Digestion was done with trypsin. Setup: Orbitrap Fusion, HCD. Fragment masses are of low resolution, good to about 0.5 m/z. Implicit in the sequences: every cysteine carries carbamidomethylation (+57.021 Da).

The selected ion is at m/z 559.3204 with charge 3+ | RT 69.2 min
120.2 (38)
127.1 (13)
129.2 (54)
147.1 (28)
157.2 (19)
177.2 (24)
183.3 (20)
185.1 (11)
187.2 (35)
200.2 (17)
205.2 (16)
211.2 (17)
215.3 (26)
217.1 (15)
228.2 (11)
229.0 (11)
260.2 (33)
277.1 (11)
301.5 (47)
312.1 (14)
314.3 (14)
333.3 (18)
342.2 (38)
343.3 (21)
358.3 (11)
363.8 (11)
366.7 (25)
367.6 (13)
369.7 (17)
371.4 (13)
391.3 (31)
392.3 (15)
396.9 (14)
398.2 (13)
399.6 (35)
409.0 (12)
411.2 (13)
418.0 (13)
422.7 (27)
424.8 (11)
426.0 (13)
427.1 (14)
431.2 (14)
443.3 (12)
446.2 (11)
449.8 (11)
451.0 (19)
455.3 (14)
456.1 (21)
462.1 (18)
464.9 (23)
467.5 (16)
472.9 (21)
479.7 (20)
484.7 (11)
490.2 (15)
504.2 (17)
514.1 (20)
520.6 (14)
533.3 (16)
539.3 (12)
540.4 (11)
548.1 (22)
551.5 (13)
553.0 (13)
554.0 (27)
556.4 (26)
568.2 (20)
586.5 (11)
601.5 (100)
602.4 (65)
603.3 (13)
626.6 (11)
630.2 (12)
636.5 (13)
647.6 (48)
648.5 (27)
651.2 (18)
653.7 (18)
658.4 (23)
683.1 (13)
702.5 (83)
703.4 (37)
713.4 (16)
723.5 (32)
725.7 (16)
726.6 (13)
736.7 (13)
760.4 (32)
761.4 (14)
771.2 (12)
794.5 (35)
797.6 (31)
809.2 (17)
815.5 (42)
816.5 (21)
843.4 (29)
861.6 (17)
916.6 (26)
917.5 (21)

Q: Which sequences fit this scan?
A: GFKAENLTLTPIMLK, probability 0.99

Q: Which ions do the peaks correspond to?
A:
mz,ion
601.5,y5
702.5,y6
129.2,y1-18
301.5,y5^2
815.5,y7
120.2,immonium F
703.4,y6 M+1
260.2,y2
760.4,b7
391.3,y3
147.1,y1
916.6,y8
816.5,y7 M+1
333.3,b3
861.6,b8
533.3,b5
205.2,b2
431.2,b8^2
761.4,b7 M+1
736.7,y13^2

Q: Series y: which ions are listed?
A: y1, y2, y3, y5, y6, y7, y8 and y13.

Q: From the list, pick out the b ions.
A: b2, b3, b5, b7 and b8.

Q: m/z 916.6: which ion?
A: It is y8 at m/z 916.6: the last 8 residues (TLTPIMLK), charge 1+.

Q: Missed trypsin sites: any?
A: 1 missed, following K3.